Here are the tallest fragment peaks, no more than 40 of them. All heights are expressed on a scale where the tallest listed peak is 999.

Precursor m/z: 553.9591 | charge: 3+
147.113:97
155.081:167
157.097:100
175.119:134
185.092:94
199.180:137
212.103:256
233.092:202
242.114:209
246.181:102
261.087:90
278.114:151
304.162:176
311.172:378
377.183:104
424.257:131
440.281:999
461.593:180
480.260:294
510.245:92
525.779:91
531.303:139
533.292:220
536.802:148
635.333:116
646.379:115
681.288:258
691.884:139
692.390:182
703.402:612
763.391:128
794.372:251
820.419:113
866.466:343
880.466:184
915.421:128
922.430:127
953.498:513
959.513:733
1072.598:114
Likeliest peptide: YNPNVLPVQC[Propionamide]TGKR, probability 0.40; or something else, probability 0.60
Observed mass: 1658.855 Da
Fragment assignments: 175.119 [y1] | 635.333 [y5] | 763.391 [y6] | 959.513 [y8] | 480.260 [y8^2] | 1072.598 [y9] | 536.802 [y9^2] | 691.884 [y12^2] | 461.593 [y12^3] | 278.114 [b2] | 261.087 [b2-17] | 880.466 [b8-17] | 311.172 [int. PNV] | 424.257 [int. PNVL] | 692.390 [y12^2 isotope]

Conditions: Taxonomy: Homo sapiens. Recorded for this sample: strain: HEK-293T; material: cells; genotype: Flag empty vector; treatment: anti-Flag immunoprecipitation; time: 48 h after transfection; extract: Flag M2-agarose pull-down, SDS-PAGE. Protease used: trypsin. Spectra were recorded on Orbitrap Fusion Lumos using HCD fragmentation.